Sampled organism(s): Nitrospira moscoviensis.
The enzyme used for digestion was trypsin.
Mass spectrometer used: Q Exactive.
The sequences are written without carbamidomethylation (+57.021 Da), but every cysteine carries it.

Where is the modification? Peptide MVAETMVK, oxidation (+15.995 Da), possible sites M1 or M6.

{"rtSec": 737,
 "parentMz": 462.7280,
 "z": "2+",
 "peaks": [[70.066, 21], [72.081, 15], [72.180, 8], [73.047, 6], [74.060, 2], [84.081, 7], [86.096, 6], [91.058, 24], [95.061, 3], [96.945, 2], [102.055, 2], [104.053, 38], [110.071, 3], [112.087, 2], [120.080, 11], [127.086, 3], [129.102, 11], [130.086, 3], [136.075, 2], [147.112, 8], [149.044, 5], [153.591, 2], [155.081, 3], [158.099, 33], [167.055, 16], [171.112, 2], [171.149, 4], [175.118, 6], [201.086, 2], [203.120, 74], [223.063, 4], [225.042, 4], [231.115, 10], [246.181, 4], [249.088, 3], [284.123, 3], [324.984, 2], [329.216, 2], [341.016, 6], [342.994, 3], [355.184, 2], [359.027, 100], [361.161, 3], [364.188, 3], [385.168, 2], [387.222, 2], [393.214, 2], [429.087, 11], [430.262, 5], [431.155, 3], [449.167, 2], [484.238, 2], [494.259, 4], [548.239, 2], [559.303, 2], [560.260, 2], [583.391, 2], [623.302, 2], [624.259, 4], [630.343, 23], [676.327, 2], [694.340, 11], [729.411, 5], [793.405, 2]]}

The modification must be on M6, not on M1, to fit b2 at 231.115, y4 at 494.259 and y6 at 694.340. The modified site is M6, giving MVAETM(ox)VK.

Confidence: confident
Peak annotations:
mz,ion
72.081,imm(V)
74.060,imm(T)
84.081,imm(K-NH3)
102.055,imm(E)
104.053,imm(M)
129.102,y1-H2O
130.086,y1-NH3
147.112,y1
203.120,a2
231.115,b2
246.181,y2
329.216,y3-CH4SO
393.214,y3
430.262,y4-CH4SO
449.167,internal AETM(ox)
494.259,y4
559.303,y5-CH4SO
623.302,y5
630.343,y6-CH4SO
676.327,y6-H2O
694.340,y6
729.411,y7-CH4SO
793.405,y7